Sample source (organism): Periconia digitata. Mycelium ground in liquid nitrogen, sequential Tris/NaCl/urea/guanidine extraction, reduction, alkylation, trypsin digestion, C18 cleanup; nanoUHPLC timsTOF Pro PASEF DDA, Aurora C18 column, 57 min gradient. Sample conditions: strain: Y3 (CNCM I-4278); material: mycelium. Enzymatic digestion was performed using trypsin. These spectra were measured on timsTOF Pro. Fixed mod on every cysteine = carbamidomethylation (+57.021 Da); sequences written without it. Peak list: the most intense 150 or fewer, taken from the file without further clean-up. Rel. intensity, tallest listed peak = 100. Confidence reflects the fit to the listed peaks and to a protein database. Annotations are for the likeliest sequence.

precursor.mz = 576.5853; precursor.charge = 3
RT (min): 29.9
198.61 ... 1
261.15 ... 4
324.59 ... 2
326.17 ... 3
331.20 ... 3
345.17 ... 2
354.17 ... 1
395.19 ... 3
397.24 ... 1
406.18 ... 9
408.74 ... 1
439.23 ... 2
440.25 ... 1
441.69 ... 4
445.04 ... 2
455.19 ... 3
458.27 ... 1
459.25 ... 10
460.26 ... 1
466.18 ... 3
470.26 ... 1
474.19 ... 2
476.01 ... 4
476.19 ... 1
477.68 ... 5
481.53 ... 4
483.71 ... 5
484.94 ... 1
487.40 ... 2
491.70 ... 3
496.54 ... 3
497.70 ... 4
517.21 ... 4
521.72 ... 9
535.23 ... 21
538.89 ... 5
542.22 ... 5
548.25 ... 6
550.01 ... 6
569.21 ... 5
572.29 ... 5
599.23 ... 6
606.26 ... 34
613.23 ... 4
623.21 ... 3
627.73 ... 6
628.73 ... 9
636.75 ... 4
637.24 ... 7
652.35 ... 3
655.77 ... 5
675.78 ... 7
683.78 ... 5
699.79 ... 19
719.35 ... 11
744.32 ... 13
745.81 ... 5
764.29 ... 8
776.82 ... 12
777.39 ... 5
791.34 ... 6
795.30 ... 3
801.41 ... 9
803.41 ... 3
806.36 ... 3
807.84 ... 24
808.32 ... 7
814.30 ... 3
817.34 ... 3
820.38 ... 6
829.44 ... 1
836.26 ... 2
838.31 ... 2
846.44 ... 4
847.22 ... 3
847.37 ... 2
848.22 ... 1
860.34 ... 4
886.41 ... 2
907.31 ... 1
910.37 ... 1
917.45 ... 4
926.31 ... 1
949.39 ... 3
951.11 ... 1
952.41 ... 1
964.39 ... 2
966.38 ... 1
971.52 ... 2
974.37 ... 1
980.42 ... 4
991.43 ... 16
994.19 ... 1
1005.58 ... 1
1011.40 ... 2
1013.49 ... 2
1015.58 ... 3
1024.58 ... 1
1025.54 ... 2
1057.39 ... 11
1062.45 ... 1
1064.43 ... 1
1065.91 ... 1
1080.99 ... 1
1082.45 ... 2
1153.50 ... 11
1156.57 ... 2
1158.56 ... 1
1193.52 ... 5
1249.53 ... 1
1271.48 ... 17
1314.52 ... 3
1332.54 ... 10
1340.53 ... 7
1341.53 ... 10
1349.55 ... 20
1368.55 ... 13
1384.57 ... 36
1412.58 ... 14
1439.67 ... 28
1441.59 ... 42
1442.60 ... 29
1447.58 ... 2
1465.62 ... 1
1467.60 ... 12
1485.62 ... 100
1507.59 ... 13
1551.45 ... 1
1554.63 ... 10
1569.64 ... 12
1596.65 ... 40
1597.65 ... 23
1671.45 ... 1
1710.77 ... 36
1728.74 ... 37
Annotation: no assignments
Best match: not identified